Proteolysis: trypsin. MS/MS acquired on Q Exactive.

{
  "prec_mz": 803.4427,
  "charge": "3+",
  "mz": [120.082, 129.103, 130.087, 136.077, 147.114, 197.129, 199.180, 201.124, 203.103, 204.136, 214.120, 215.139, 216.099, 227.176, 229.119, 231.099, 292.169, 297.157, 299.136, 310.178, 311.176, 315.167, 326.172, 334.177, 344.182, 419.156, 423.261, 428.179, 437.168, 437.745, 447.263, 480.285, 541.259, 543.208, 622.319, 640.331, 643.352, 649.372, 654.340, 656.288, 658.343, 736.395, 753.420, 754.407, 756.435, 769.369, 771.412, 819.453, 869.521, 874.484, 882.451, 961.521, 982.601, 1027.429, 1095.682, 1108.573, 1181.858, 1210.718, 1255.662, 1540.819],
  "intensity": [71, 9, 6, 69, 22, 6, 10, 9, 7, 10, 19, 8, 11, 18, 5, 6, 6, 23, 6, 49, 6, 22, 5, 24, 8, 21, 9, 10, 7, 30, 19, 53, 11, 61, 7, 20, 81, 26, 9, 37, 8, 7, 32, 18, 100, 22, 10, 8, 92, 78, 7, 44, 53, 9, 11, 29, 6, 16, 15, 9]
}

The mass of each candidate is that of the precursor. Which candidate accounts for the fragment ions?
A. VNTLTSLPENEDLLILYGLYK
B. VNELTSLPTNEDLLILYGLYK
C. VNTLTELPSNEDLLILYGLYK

Choice C, VNTLTELPSNEDLLILYGLYK. The number of matched b and y ions is 12 for A, 11 for B and 15 for C.

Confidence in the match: near certain, 99%
Fragment assignments: y1 = 147.114, y2 = 310.178, y3 = 423.261, y4 = 480.285, y5 = 643.352, y6 = 756.435, y7 = 869.521, y8 = 982.601, y9 = 1095.682, y10 = 1210.718, y13 = 1540.819, y14 2+ = 819.453, b2 = 214.120, b3 = 315.167, b6 = 658.343, y1-H2O = 129.103, y1-NH3 = 130.087, y2-H2O = 292.169, b3-H2O = 297.157, b6-H2O = 640.331, b7-H2O = 753.420, b7-NH3 = 754.407, int(TL-H2O) = 197.129, int(LL-CO) = 199.180, int(DL-CO) = 201.124, int(TE-CO) = 203.103, int(TL) = 215.139, int(NT) = 216.099, int(LL) = 227.176, int(DL) = 229.119, int(TE) = 231.099, int(PSN) = 299.136, int(LTE-H2O) = 326.172, int(LYG) = 334.177, int(LTE) = 344.182, int(PSNE) = 428.179, int(ILYG) = 447.263, int(PSNED) = 543.208, int(PSNEDL) = 656.288, imm(Y) = 136.077